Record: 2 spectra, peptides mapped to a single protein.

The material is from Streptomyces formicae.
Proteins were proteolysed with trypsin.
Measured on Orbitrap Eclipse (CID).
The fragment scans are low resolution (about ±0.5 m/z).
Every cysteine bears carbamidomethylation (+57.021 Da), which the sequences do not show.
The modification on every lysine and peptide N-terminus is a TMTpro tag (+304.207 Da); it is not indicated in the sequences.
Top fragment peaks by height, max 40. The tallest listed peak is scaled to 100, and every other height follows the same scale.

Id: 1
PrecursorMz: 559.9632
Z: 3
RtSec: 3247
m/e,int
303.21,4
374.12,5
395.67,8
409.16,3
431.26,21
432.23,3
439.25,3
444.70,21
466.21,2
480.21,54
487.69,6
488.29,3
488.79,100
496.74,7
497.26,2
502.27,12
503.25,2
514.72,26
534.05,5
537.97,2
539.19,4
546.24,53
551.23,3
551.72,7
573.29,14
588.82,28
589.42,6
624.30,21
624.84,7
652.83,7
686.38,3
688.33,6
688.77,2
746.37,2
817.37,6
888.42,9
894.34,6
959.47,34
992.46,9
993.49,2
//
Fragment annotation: 303.21 (y2 +QR), 374.12 (y3 +A), 431.26 (y4 +G), 502.27 (y5 +A), 573.29 (y6 +A), 686.38 (y7 +I), 888.42 (y9 +SD), 444.70 (y9++), 959.47 (y10 +A), 480.21 (y10++), 992.46 (b7), 496.74 (b7++), 588.82 (b9++ +IA), 624.30 (b10++ +A), 652.83 (b11++ +G), 688.33 (b12++ +A), 487.69 (b7-H2O++), 432.23 (y4 isotope), 503.25 (y5 isotope), 993.49 (b7 isotope)
Candidates:
- AVDEASDIAAGAQR (99%)

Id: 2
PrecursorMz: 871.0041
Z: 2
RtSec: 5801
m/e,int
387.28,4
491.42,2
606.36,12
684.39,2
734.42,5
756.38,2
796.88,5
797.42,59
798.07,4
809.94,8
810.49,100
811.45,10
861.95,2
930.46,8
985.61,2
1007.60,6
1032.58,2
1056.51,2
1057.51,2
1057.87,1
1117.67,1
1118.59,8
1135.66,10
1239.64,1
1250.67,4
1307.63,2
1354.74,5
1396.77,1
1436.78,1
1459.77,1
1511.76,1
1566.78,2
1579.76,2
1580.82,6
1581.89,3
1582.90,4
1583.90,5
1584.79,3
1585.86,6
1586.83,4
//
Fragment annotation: 387.28 (y3 +VLR), 811.45 (y7), 1007.60 (y9 +PV), 1135.66 (y10 +Q), 1250.67 (y11 +D), 491.42 (b1 +W), 606.36 (b2 +D), 734.42 (b3 +Q), 930.46 (b5 +PV), 1354.74 (b9), 1117.67 (y10-H2O), 1118.59 (y10-NH3), 1436.78 (b10-NH3), 861.95 (prec-H2O++)
Candidates:
- WDQPVPLVDVLR (99%)

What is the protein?
histidine kinase (KY5_5718c, A0A291QGU8).

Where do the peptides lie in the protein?
AVDEASDIAAGAQR (324-337), WDQPVPLVDVLR (508-519).

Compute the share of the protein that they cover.
The peptides cover 26 of the 1008 residues, i.e. 3%.